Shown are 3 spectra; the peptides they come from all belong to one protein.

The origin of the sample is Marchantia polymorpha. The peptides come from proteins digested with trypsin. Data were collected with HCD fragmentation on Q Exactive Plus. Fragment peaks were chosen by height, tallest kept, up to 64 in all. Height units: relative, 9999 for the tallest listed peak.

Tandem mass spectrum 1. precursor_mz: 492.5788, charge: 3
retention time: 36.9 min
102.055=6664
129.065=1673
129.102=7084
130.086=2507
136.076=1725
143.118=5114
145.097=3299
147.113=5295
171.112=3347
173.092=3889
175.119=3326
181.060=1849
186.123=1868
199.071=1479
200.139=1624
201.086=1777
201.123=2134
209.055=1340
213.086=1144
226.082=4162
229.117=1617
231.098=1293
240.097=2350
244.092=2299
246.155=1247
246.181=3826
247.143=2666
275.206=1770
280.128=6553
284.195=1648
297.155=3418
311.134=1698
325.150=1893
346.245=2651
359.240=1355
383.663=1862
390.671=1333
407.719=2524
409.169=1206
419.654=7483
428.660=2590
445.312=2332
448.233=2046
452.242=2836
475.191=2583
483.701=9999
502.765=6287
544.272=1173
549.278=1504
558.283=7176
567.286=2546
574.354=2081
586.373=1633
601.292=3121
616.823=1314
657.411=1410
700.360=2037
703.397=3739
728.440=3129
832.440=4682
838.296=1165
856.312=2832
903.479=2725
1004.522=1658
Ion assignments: 102.055 is a1, 129.102 is y1-H2O, 130.086 is y1-NH3, 147.113 is y1, 226.082 is b2-H2O, 244.092 is b2, 275.206 is y2, 325.150 is b3-H2O, 346.245 is y3, 407.719 is y7-H2O 2+, 445.312 is y4, 452.242 is y8 2+, 502.765 is y9 2+, 558.283 is y10-H2O 2+, 567.286 is y10 2+, 574.354 is y5, 616.823 is y11 2+, 703.397 is y6, 832.440 is y7, 903.479 is y8, 1004.522 is y9
Proposed peptide: ENVETAEEEVAKK 99%

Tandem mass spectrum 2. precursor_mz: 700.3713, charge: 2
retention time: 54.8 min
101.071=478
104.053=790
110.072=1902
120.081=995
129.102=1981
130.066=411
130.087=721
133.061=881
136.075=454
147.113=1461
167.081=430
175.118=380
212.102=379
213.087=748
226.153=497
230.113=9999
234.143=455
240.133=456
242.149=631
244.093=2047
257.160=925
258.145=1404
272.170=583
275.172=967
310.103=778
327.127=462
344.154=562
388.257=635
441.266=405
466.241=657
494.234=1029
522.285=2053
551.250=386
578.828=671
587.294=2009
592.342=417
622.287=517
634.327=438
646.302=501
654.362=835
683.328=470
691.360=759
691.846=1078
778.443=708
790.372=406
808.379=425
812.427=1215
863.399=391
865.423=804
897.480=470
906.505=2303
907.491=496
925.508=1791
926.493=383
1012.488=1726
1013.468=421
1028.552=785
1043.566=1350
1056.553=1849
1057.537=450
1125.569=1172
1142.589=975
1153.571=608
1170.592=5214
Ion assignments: 101.071 is Imm-Q, 110.072 is Imm-H, 120.081 is Imm-F, 129.102 is y1-H2O, 130.087 is y1-NH3, 147.113 is y1, 244.093 is b2, 257.160 is y2-H2O, 258.145 is y2-NH3, 275.172 is y2, 388.257 is y3, 466.241 is a4, 494.234 is b4, 522.285 is y10 2+, 551.250 is b5, 578.828 is y11 2+, 592.342 is y5, 622.287 is b6, 691.360 is parent-H2O 2+, 691.846 is parent-NH3 2+, 778.443 is y7, 790.372 is b8-H2O, 808.379 is b8, 865.423 is b9, 906.505 is y9, 1012.488 is b10, 1043.566 is y10, 1125.569 is b11
Proposed peptide: DQLHGASVGFIQK 99%

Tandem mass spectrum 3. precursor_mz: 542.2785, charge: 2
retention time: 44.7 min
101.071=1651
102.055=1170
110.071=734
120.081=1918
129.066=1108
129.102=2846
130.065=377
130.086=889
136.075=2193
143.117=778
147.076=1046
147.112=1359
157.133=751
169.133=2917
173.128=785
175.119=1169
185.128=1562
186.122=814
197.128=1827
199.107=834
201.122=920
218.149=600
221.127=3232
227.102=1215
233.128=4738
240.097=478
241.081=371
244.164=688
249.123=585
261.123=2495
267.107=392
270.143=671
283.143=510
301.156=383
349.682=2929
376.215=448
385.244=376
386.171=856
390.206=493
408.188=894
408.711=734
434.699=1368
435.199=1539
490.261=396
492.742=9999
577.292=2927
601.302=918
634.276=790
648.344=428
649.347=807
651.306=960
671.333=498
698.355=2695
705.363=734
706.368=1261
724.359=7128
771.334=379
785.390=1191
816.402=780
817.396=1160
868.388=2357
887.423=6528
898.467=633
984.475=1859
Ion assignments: 120.081 is Imm-F, 129.102 is y1-H2O, 130.086 is y1-NH3, 136.075 is Imm-Y, 147.112 is y1, 169.133 is a2, 197.128 is b2, 201.122 is y2-NH3, 218.149 is y2, 233.128 is int(PY-CO), 261.123 is int(PY), 376.215 is y4, 408.188 is int(PYF), 490.261 is y5, 492.742 is y9 2+, 577.292 is y6, 724.359 is y7, 887.423 is y8, 984.475 is y9
Proposed peptide: VPYFSNSAAK 99%

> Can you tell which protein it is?
Uncharacterized protein (AXG93_3856s1070, A0A176VVZ2).

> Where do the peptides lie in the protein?
VPYFSNSAAK (62-71), DQLHGASVGFIQK (122-134), ENVETAEEEVAKK (180-192).

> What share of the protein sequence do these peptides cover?
They cover 18% of the protein, 36 of its 198 residues.